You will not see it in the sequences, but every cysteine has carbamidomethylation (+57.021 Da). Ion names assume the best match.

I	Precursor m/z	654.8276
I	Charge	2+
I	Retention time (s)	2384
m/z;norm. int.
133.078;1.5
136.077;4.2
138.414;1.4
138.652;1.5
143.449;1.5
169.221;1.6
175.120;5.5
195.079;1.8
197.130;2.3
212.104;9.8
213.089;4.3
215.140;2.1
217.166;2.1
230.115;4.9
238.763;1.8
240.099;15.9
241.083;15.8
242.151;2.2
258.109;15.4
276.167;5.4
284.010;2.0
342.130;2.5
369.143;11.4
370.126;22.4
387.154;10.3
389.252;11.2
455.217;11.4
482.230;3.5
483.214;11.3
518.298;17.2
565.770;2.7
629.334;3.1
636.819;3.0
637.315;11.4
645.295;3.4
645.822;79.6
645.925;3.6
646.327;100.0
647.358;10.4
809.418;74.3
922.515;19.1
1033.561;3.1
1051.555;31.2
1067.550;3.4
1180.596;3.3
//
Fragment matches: 136.077: imm Y, 175.120: y1, 197.130: internal-LT-H2O, 215.140: internal-LT, 230.115: a2, 240.099: b2-H2O, 241.083: b2-NH3, 258.109: b2, 276.167: y2, 369.143: b3-H2O, 370.126: b3-NH3, 387.154: b3, 389.252: y3, 482.230: b4-H2O, 483.214: b4-NH3, 518.298: y4, 629.334: y5-NH3, 645.295: b5-H2O, 645.822: parent-H2O++, 646.327: parent-NH3++, 809.418: y6, 922.515: y7, 1051.555: y8, 1180.596: y9
Suggested sequence: QQ(deam)EIYQELTR (confidence 95%)
Modifications: deamidation on Q2 | Calculated monoisotopic mass: 1307.6357 Da | Matched intensity: 85% | Protein match: CD209 antigen (CD209, Q9NNX6) | Order taken from the database: Y5-Q6

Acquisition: The biological material was derived from Homo sapiens. Digestion of the proteins employed trypsin. Fragmentation mode: HCD.